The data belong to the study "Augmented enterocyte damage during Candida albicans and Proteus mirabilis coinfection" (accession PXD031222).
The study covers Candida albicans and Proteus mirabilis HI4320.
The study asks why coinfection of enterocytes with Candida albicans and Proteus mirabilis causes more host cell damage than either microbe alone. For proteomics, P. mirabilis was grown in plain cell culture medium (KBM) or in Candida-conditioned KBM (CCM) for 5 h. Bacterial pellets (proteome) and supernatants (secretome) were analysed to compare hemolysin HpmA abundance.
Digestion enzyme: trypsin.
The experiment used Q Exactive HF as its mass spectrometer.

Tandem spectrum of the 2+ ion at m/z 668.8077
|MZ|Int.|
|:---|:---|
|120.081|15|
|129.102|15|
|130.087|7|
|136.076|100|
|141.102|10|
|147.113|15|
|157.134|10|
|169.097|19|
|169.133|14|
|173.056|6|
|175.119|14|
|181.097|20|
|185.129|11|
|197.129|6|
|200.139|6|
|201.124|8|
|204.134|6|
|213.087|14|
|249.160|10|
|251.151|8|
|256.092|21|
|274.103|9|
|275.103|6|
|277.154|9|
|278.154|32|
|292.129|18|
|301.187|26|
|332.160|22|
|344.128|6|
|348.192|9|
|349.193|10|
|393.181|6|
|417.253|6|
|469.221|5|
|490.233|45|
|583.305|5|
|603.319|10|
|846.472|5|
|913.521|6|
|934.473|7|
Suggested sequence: GDTEPAYLPDMK
Certainty: 99%
Elemental formula: C58H89N13O21S
Backbone bonds with an ion: 8 of 11
Species: Proteus mirabilis
Neutral mass: 1335.601 Da
Residues the ladder does not order: G1-D2, P5-Y7
Fragment assignments: 129.102: y1-H2O, 130.087: y1-NH3, 136.076: Imm-Y, 141.102: PA-CO internal, 147.113: y1, 169.097: PA internal, 173.056: b2, 213.087: PD internal, 249.160: YL-CO internal, 256.092: b3-H2O, 274.103: b3, 277.154: YL internal, 278.154: y2, 332.160: PAY internal, 344.128: PDM internal, 348.192: AYL internal, 393.181: y3, 490.233: y4, 603.319: y5, 934.473: y8